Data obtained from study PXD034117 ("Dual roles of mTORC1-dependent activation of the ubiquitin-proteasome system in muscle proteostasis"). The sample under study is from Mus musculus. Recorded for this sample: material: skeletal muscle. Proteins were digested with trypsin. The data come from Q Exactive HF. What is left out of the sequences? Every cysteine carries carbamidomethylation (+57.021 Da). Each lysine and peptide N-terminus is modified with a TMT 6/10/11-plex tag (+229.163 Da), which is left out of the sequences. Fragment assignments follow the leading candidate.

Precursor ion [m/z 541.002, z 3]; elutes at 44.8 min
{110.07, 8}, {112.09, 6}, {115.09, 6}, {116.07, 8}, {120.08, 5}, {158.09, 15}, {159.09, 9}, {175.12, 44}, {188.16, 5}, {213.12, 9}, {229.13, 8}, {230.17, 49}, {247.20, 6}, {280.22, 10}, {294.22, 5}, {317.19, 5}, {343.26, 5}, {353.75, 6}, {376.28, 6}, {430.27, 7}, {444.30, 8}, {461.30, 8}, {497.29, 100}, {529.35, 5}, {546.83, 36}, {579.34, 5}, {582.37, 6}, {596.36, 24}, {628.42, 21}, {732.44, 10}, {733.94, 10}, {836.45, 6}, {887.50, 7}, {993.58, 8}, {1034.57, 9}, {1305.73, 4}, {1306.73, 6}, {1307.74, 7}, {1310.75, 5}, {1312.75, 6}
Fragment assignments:
175.12  y1 +R
317.19  y3 +AA
430.27  y4 +L
529.35  y5 +V
628.42  y6 +V
887.50  y9 +SGD
1034.57  y10 +F
294.22  b1++ +K
993.58  b5
497.29  b5++
546.83  b6++ +V
596.36  b7++ +V
158.09  y1-NH3
229.13  y2-NH3
112.09  imm. R-NH3
120.08  imm. F
230.17  tag ion
Leading candidate: KFSGDVVLAAR 99%
Molecular formula: C68[13C]8H127N17[15N]2O19
Theoretical neutral mass: 1619.9765 Da
Source protein: Carbonyl reductase [NADPH] 1 (Cbr1, P48758)
Location: 28-38
Species: Mus musculus
Precursor neutral mass: 1619.984 Da